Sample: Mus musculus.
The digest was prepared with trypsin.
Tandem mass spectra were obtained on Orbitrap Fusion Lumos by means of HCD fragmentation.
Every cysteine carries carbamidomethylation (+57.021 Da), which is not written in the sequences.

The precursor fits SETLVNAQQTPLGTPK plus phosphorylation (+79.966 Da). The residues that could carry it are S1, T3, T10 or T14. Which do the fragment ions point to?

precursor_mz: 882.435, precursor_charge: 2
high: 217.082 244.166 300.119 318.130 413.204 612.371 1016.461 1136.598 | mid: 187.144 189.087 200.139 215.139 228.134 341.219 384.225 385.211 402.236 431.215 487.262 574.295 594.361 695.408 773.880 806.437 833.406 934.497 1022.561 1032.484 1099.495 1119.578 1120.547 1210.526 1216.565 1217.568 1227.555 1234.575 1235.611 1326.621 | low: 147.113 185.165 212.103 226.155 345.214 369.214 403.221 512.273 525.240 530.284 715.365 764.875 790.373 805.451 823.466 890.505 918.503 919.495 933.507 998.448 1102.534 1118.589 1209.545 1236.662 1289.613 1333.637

The fragment evidence, y(3) at 345.214, y(4) at 402.236 and y(6) at 612.371, agrees with T10 but not with T14. When tested against b(3) at 318.130, b(4) at 431.215 and y(11) at 1234.575, the placement at T10 holds and the placement at T3 does not. b(2) at 217.082, b(3) at 318.130 and y(11) at 1234.575: consistent with T10, not with S1. Site = T10; peptide = SETLVNAQQT(ph)PLGTPK.

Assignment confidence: 0.99
Fragment annotation: y(1) = 147.113, int(TL-CO) = 187.144, a(2) = 189.087, int(TL) = 215.139, b(2) = 217.082, y(2)-H2O = 226.155, y(2) = 244.166, b(3)-H2O = 300.119, b(3) = 318.130, y(3) = 345.214, int(PLGT) = 369.214, y(4)-H2O = 384.225, y(4)-NH3 = 385.211, y(4) = 402.236, a(4) = 403.221, b(4)-H2O = 413.204, b(4) = 431.215, b(5)-H2O = 512.273, b(5) = 530.284, y(6)-H2O = 594.361, y(6) = 612.371, y(7)-H3PO4 = 695.408, b(7) = 715.365, y(8)-H3PO4 = 823.466, y(10)-H3PO4 = 1022.561, y(9)-NH3 = 1032.484, y(10)-H2O = 1102.534, y(10) = 1120.547, y(11)-H3PO4 = 1136.598, y(11)-H2O = 1216.565, y(11)-NH3 = 1217.568, y(11) = 1234.575